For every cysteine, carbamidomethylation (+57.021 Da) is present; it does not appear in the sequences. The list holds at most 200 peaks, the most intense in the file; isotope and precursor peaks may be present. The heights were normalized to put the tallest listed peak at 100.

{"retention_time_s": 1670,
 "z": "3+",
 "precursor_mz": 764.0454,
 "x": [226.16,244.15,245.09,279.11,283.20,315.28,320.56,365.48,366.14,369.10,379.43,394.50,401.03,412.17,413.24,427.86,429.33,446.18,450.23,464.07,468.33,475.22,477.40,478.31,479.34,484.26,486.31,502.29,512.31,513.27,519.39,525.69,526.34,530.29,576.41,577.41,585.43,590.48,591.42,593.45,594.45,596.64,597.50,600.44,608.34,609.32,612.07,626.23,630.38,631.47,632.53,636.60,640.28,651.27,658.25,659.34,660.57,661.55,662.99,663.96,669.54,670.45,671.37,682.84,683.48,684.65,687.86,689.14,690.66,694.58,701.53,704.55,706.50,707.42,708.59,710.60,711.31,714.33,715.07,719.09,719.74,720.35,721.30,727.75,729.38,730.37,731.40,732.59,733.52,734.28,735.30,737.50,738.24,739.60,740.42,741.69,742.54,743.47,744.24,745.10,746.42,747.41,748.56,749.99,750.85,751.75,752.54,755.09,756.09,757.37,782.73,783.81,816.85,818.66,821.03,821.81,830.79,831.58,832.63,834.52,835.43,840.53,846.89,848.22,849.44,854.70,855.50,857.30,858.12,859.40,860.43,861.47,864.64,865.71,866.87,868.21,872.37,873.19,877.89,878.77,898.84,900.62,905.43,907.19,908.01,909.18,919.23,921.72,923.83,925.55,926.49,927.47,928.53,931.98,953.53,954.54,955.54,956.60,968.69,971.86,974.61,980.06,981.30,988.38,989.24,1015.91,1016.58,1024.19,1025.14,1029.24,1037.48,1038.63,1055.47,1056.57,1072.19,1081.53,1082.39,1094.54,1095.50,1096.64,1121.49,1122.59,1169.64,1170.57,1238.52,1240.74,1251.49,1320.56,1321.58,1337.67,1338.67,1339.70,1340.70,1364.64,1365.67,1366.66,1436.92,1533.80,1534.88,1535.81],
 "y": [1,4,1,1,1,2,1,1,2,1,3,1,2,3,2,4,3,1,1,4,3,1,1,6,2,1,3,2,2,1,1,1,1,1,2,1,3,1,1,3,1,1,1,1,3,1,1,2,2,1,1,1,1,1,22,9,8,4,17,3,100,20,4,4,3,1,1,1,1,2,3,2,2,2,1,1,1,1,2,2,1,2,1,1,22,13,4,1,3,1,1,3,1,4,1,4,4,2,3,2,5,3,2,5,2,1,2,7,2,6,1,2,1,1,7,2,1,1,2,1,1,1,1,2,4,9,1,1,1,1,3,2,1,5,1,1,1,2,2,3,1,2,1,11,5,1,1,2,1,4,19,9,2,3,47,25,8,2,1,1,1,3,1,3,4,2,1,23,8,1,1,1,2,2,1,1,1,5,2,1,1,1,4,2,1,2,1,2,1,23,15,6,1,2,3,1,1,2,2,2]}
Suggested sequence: M[Oxidation]D[Dehydrated]AITQVPVPANEPVHDYAPK 55%; M[Oxidation]DAIT[Dehydrated]QVPVPANEPVHDYAPK 30%; another sequence or form 15%
Positional isomers that this scan does not fully resolve.
Protein match: L-glutamate gamma-semialdehyde dehydrogenase (rocA1, A0A2I7W5T5)
Position in protein: 5-25
Fragment assignments under the best match:
y2	244.15
b4	429.33
y4	478.31
y4 isotope	479.34
y10 2+	585.43
y5	593.45
y5 isotope	594.45
b6	658.25
b6 isotope	659.34
y12 2+	669.54
y13 2+	719.09
a7	729.38
y6	730.37
b7	757.37
b16 2+	849.44
b17 2+	907.19
a9	925.55
y8	926.49
y8 isotope	927.47
b9	953.53
b9 isotope	954.54
b19 2+	1024.19
y9	1055.47
y10	1169.64
y10 isotope	1170.57
y12	1337.67
y12 isotope	1338.67
y14	1533.80
y14 isotope	1534.88

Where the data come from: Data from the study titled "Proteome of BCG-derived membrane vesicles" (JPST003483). The sample was prepared from Mycobacterium tuberculosis variant bovis BCG. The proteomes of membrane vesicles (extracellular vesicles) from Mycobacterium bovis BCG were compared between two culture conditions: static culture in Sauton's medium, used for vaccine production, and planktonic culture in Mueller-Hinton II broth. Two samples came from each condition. The peptides come from proteins digested with trypsin. The instrument was LTQ Orbitrap Velos Pro. Expect fragment mass errors of up to 0.5 m/z.